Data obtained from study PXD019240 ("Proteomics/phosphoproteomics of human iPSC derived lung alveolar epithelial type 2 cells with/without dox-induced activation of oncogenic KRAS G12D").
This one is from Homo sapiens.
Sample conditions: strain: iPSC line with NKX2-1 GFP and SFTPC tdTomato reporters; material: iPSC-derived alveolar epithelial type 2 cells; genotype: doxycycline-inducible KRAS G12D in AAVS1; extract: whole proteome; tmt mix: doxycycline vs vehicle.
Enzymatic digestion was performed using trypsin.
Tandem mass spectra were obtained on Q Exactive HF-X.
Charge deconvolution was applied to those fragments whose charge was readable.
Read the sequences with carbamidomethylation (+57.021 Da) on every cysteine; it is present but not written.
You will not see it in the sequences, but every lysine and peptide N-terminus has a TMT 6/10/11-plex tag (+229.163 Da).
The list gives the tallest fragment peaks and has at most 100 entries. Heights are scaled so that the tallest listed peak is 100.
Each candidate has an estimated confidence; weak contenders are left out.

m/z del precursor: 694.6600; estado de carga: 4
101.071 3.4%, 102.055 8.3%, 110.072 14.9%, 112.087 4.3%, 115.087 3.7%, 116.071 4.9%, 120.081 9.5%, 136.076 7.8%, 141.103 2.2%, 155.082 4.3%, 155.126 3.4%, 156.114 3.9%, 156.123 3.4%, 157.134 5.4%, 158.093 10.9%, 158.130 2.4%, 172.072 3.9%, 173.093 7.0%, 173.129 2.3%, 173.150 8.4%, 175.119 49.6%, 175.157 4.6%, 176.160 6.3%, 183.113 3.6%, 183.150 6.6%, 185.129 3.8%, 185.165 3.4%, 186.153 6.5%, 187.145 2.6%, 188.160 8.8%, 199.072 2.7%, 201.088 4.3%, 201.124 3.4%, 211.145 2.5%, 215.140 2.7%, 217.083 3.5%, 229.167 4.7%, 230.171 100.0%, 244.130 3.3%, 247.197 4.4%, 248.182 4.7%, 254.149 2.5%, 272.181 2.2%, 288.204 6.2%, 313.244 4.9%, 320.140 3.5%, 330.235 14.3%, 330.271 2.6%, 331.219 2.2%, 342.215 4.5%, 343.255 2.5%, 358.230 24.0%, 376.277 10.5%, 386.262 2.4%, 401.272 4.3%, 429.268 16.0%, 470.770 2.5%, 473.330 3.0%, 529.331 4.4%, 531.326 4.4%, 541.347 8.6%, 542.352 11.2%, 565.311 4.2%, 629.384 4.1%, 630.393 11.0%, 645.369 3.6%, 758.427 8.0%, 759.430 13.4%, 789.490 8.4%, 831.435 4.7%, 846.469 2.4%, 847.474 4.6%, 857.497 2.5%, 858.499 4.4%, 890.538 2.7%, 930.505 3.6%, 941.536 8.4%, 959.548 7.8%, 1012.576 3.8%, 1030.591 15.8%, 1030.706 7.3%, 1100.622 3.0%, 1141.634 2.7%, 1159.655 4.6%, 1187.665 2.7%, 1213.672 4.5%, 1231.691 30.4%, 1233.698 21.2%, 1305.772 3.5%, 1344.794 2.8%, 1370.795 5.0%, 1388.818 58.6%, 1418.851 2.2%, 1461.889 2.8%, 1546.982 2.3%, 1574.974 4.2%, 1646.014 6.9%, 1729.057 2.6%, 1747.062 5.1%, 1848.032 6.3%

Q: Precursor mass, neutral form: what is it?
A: Subtract 1.00728 from the m/z and multiply the result by 4: 2774.611 Da.

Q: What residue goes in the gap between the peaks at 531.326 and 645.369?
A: The residue matching the gap of 114.043 is asparagine (N), residue mass 114.043.

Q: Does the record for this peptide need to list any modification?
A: None to report.

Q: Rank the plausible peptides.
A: SKDSVEKLATVVGENGSVLR, near certain

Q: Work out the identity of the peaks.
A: 102.055 imm(E) | 112.087 imm(R-NH3) | 158.093 y1-NH3 | 175.119 y1 | 230.171 cleaved tag | 288.204 y2 | 531.326 y5 | 645.369 y6 | 789.490 b3 | 831.435 y8 | 930.505 y9 | 1461.889 b7 | 1546.982 a8 | 1574.974 b8 | 1646.014 b9 | 1729.057 b10-H2O | 1747.062 b10

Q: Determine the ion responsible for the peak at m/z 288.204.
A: The ion observed at m/z 288.204 is y2. It represents the last 2 residues (LR), charge 1+.